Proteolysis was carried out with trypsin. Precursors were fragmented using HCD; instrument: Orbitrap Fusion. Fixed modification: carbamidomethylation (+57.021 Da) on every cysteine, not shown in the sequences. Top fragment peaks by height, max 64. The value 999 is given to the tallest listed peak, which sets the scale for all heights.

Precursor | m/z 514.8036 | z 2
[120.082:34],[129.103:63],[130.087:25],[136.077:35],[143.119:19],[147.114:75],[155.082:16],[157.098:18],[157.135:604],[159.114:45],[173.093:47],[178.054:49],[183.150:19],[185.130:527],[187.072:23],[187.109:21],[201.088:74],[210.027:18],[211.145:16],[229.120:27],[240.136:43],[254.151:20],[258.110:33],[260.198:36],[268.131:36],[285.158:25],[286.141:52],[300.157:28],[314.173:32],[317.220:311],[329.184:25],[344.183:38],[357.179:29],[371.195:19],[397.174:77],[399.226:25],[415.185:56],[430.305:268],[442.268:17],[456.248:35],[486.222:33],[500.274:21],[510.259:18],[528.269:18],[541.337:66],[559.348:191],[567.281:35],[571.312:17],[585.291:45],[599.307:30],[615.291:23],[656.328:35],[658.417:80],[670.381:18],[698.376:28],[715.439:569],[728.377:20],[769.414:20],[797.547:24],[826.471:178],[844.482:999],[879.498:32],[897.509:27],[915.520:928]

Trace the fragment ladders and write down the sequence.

Charge 2+ and m/z 514.8036 put the neutral mass of the precursor at 1027.593 Da.

From the C-terminus, the y series, with water plus one proton (19.018) as its origin:
y1 147.114: +128.096 = K
y2 260.198: +113.084 = L/I
y3 317.220: +57.022 = G
y4 430.305: +113.085 = L/I
y5 559.348: +129.043 = E
y6 658.417: +99.069 = V
y7 715.439: +57.022 = G
y8 844.482: +129.043 = E
y9 915.520: +71.038 = A
Taking the last y ion from MH+ leaves 113.08 = L/I

b series, N-terminal end first, starting from the mass of a proton (1.007):
b2 185.130: +184.123 = tentatively A + L/I, order unknown
b3 314.173: +129.043 = E
b4 371.195: +57.022 = G
b6 599.307: +228.112 = tentatively D + L/I, or E + V, or M + P, order unknown
b8 769.414: +170.107 = tentatively A + V, or G + L/I, order unknown
What remains between the final b ion and the whole peptide (MH+, less water)? 241.18 = tentatively K + L/I, order unknown

Record: peptide IAEGVEIGLK, matched; mass 1027.591 Da, calculated. The mass differences alone cannot distinguish L from I.

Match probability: 99%
Annotated peaks: 129.10 is y1-H2O, 130.09 is y1-NH3, 147.11 is y1, 157.10 is internal GV, 157.14 is a2, 173.09 is internal AE-CO, 185.13 is b2, 187.07 is internal EG, 201.09 is internal AE, 229.12 is internal VE, 258.11 is internal AEG, 260.20 is y2, 268.13 is internal EGV-H2O, 286.14 is internal EGV, 300.16 is internal EIG, 314.17 is b3, 317.22 is y3, 357.18 is internal AEGV, 371.20 is b4, 399.23 is internal GVEI, 415.19 is internal EGVE, 430.31 is y4, 541.34 is y5-H2O, 559.35 is y5, 571.31 is a6, 599.31 is b6, 658.42 is y6, 715.44 is y7, 769.41 is b8, 826.47 is y8-H2O, 844.48 is y8, 897.51 is y9-H2O, 915.52 is y9